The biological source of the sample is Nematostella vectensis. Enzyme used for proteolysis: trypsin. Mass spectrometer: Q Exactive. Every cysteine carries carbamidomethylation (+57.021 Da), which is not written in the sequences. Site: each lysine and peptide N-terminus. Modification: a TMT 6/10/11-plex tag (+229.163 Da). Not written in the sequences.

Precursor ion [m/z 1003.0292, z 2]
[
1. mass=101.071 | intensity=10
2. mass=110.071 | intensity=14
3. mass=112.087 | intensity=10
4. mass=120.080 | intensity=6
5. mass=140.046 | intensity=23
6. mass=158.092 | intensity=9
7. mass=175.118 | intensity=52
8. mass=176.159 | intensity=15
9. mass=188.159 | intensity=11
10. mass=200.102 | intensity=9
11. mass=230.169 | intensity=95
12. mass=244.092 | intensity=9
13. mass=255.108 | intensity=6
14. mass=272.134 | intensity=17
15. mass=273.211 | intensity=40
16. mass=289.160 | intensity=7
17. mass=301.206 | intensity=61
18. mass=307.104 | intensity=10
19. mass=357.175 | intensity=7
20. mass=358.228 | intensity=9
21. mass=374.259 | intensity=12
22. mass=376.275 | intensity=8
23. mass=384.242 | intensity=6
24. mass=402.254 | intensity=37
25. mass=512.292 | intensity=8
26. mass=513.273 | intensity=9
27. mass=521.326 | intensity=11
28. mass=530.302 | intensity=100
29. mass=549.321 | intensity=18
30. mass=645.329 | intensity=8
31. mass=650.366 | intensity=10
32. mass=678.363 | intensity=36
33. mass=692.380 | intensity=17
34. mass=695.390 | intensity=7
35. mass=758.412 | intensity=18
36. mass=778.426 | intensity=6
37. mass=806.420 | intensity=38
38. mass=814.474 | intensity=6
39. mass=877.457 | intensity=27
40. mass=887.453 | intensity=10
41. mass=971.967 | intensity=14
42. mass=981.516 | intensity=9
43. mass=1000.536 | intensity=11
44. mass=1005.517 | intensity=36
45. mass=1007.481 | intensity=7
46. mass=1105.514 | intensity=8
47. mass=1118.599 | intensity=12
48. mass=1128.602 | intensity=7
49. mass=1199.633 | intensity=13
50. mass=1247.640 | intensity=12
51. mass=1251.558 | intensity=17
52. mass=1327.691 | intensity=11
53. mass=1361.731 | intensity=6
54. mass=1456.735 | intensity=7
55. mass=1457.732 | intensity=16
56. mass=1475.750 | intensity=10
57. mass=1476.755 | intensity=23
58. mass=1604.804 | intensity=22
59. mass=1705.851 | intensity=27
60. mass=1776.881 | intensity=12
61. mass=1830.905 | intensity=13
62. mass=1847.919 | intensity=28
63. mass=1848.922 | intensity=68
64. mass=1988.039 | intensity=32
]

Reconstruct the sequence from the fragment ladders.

Charge 2+ and m/z 1003.0292 put the neutral mass of the precursor at 2004.044 Da.

We read the y series from the C-terminus, starting from water plus a proton (19.018):
y1 175.118: +156.100 = R
y2 289.160: +114.042 = N
y4 530.302: +241.142 = a gap, perhaps L/I + Q
y5 645.329: +115.027 = D
y6 758.412: +113.083 = L/I
y7 887.453: +129.041 = E
y8 1000.536: +113.083 = L/I
y9 1128.602: +128.066 = Q
y10 1199.633: +71.031 = A
y11 1327.691: +128.058 = Q
y12 1456.735: +129.044 = E
Remaining mass between the last y ion and MH+: 548.32 = a gap, perhaps R + Y, after taking off the terminal +229.16

For the b series, read from the N-terminus and start from a proton (1.007):
b1 301.206: +300.199 = A with the terminal +229.16
b2 402.254: +101.048 = T
b3 549.321: +147.067 = F
b4 678.363: +129.042 = E
b5 806.420: +128.057 = Q
b6 877.457: +71.037 = A
b7 1005.517: +128.060 = Q
b8 1118.599: +113.082 = L/I
b9 1247.640: +129.041 = E
b11 1475.750: +228.110 = a gap, perhaps D + L/I, or E + V, or M + P

What the steps support is ATFEQAQLELD[gap 241.142]NR; they leave the rest open. I and L are not distinguished.

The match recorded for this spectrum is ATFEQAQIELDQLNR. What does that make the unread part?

Gap 241.142 -> QL (241.143)
Peptide mass: 2004.048 Da (calculated).

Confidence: very strong
Assignments: 101.071: imm. Q | 112.087: imm. R-NH3 | 120.080: imm. F | 158.092: y1-NH3 | 175.118: y1 | 200.102: internal QA | 230.169: whole tag | 244.092: internal DQ | 272.134: y2-NH3 | 273.211: a1 | 289.160: y2 | 301.206: b1 | 357.175: internal LDQ | 374.259: a2 | 384.242: b2-H2O | 402.254: b2 | 512.292: y4-H2O | 513.273: y4-NH3 | 521.326: a3 | 530.302: y4 | 549.321: b3 | 645.329: y5 | 650.366: a4 | 678.363: b4 | 758.412: y6 | 778.426: a5 | 806.420: b5 | 877.457: b6 | 887.453: y7 | 1000.536: y8 | 1005.517: b7 | 1118.599: b8 | 1128.602: y9 | 1199.633: y10 | 1247.640: b9 | 1327.691: y11 | 1456.735: y12 | 1457.732: b11-H2O | 1475.750: b11